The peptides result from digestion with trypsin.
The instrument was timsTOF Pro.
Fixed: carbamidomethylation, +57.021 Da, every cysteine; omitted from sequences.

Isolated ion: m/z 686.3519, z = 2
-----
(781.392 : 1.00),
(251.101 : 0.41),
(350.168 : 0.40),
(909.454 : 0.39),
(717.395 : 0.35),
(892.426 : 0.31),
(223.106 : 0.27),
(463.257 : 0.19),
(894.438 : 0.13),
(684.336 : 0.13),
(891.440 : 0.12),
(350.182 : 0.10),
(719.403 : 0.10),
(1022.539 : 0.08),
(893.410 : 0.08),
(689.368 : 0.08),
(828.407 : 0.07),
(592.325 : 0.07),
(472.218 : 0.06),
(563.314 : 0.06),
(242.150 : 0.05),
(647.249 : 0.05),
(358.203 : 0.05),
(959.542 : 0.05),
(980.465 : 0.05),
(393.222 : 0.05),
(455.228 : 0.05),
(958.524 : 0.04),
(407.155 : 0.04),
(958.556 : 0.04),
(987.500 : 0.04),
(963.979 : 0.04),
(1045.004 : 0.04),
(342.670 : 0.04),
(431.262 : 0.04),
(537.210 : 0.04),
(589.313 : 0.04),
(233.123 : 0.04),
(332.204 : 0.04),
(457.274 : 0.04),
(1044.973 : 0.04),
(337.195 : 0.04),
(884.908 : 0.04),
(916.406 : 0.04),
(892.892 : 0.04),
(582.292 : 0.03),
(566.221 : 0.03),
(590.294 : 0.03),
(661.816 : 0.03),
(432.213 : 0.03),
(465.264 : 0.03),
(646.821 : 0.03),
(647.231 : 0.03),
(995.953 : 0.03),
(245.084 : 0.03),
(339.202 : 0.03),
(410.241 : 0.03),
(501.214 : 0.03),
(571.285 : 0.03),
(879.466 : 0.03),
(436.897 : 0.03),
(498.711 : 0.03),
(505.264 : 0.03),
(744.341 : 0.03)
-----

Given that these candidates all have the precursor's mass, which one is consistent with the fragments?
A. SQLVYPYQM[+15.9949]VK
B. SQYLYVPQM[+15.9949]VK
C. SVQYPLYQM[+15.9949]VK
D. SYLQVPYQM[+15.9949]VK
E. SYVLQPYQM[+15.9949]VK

Result: E, SYVLQPYQM[+15.9949]VK.

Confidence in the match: 99%
Fragment ions:
y(6)	781.392
b(2)	251.101
b(3)	350.168
y(7)	909.454
y(6)-CH4SO	717.395
y(7)-NH3	892.426
a(2)	223.106
b(4)	463.257
y(5)	684.336
y(8)	1022.539
int(LQ)	242.150
y(3)	393.222
y(7)²⁺	455.228
y(5)²⁺	342.670
y(4)-CH4SO	457.274
int(LQP)	339.202